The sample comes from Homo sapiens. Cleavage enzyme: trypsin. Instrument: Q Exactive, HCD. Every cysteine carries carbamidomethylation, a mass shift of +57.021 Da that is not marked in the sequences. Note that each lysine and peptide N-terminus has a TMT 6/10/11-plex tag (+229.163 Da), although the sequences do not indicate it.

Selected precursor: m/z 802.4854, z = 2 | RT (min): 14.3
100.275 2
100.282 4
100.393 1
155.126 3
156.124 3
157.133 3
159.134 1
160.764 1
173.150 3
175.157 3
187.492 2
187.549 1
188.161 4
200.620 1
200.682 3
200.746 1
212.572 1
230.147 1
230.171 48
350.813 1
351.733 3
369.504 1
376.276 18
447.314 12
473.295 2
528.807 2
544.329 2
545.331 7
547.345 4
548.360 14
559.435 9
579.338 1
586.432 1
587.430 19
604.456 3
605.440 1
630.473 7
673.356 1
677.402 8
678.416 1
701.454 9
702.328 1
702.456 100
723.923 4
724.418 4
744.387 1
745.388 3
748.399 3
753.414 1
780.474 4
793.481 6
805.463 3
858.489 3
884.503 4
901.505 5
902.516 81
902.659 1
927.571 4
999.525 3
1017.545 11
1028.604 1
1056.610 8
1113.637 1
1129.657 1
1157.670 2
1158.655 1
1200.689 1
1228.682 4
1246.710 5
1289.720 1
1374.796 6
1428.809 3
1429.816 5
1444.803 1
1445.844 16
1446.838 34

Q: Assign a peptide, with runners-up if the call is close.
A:
1) KDPQETAK	0.99

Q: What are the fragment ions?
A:
  376.28 y1
  447.31 y2
  548.36 y3
  677.40 y4
  805.46 y5
  902.52 y6
  1017.55 y7
  587.43 b1
  702.46 b2
  927.57 b4
  1056.61 b5
  528.81 b5++
  1157.67 b6
  579.34 b6++
  1228.68 b7
  884.50 y6-H2O
  999.53 y7-H2O
  559.44 a1
  1129.66 a6
  793.48 parent-H2O++
  230.17 whole tag

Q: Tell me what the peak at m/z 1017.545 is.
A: At m/z 1017.545: y7, corresponding to the last 7 residues (DPQETAK), charge 1+.

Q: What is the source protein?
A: Major vault protein (MVP, Q14764), residues 553 to 560.